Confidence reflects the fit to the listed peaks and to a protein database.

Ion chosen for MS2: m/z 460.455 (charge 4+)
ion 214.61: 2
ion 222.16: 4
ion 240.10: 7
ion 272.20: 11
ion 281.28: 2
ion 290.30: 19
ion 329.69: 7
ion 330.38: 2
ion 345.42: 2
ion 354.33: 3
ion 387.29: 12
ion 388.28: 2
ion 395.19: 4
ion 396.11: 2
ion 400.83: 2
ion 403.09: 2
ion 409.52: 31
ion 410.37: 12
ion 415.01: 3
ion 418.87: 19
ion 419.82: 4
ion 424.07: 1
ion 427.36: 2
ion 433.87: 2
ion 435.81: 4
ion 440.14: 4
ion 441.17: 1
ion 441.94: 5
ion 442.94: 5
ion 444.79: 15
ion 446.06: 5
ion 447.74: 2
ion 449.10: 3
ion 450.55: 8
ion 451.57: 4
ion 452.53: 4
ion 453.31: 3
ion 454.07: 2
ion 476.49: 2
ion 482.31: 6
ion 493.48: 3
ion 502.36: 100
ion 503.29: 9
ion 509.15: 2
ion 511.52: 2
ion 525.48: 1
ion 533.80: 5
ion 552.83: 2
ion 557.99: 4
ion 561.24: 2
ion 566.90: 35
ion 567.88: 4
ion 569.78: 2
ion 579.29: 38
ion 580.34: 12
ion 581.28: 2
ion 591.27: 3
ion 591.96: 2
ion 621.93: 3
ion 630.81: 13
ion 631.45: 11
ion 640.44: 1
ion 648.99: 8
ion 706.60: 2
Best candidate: RRDDDDDDEKPSYGR (near certain, 99%)
Molecular formula: C72H111N25O32; Calculated monoisotopic mass: 1837.7827 Da; Protein's organism: Pisum sativum; Measured neutral mass: 1837.791 Da
Fragment annotation:
272.20: b4++
290.30: y5++
387.29: b6++
395.19: y3
418.87: y7++
444.79: b7++
482.31: y4
502.36: b8++
533.80: y9++
566.90: b9++
579.29: y5
580.34: y5 M+1
591.27: y10++
630.81: b10++

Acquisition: In terms of species, the sample is from Lathyrus oleraceus. The study compares root proteome responses of a highly symbiotically responsive pea genotype (k-8274) and a low-responsive genotype (k-3358) grown in non-sterile soil. Plants were left uninoculated, given mineral nitrogen, inoculated with rhizobia, or co-inoculated with rhizobia and arbuscular mycorrhizal fungi, and roots were harvested after four weeks. This deposit holds only a subset of runs (control and rhizobia plus AMF). Experimental condition: strain: k-8274 (cv. Vendevil, highly responsive); material: root; treatment: Rhizobium leguminosarum bv. viciae RCAM 1026 + arbuscular mycorrhizal fungi; time: 4 weeks growth; medium: non-sterile soil. Proteins were digested with trypsin. Mass spectrometer LTQ Orbitrap, fragmentation CID. Fragment masses are of low resolution, good to about 0.5 m/z.